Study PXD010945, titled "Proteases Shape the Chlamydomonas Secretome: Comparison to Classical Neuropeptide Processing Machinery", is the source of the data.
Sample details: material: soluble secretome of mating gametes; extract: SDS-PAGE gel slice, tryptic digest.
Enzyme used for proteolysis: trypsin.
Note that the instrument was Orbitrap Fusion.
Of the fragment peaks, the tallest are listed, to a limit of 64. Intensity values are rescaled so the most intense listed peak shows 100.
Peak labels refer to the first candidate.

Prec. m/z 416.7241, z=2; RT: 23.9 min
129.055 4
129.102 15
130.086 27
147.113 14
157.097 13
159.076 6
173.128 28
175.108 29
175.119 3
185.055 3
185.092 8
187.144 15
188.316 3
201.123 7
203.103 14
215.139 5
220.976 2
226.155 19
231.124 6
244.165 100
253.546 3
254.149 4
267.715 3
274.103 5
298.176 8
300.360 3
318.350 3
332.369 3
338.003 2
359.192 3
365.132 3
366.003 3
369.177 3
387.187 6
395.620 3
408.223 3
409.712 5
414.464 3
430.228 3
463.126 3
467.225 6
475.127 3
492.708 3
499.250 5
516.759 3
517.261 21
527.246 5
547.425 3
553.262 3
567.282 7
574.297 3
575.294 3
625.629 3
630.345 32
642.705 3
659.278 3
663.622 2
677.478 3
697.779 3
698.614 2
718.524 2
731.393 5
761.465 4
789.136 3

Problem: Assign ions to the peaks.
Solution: 147.11 [y1]; 244.17 [y2]; 359.19 [y3]; 430.23 [y4]; 517.26 [y5]; 630.35 [y6]; 731.39 [y7]; 203.10 [b2]; 129.10 [y1-H2O]; 130.09 [y1-NH3]; 226.16 [y2-H2O]; 499.25 [y5-H2O]; 185.09 [b2-H2O]; 298.18 [b3-H2O]; 175.11 [a2]; 159.08 [internal-SA]; 173.13 [internal-LS-CO]; 187.14 [internal-TL-CO]; 201.12 [internal-LS]; 215.14 [internal-TL]; 274.10 [internal-SAD]; 387.19 [internal-LSAD]

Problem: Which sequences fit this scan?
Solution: TTLSADPK
Estimated confidence: very high, 99%

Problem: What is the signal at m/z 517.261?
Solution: The peak at m/z 517.261 is y5: the last 5 residues (SADPK), charge 1+.

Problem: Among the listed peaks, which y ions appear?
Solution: y1, y2, y3, y4, y5, y6 and y7.

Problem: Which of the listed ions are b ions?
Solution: b2.

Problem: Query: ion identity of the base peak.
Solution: At m/z 244.165 the ion is y2, which denotes the last 2 residues (PK), charge 1+.